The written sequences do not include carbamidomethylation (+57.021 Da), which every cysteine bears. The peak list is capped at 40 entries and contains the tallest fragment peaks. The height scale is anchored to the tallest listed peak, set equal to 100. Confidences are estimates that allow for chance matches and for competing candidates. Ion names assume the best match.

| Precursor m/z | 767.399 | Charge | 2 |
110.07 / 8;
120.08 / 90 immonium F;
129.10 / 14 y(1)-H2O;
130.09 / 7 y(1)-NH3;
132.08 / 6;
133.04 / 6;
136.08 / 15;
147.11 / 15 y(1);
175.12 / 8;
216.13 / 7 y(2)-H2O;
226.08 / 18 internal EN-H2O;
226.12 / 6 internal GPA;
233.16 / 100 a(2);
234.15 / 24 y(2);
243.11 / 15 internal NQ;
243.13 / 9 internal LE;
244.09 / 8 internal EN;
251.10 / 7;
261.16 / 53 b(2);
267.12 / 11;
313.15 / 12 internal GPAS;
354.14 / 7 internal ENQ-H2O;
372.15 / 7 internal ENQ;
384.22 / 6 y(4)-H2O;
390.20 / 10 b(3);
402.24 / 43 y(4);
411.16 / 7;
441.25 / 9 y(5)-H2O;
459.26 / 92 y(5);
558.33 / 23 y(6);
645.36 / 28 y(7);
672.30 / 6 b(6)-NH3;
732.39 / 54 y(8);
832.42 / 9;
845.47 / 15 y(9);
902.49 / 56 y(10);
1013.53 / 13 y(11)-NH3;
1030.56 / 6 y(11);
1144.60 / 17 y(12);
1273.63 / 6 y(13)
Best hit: FLENQGLSSVGPASK [very high]
Modified residues: none
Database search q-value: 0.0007
Order not shown by the fragments: F1-L2, P12-A13

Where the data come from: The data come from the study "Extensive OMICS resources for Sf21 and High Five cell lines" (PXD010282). The study covers Spodoptera frugiperda and Trichoplusia ni. Conditions of this sample: strain: Sf21; material: cells; extract: tryptic peptides, high pH reversed-phase prefractionated; method: MaxQuant Andromeda peak list, HCD FTMS. The digesting enzyme was trypsin. Fragment m/z values are singly charged equivalents where a charge could be assigned, and as recorded otherwise.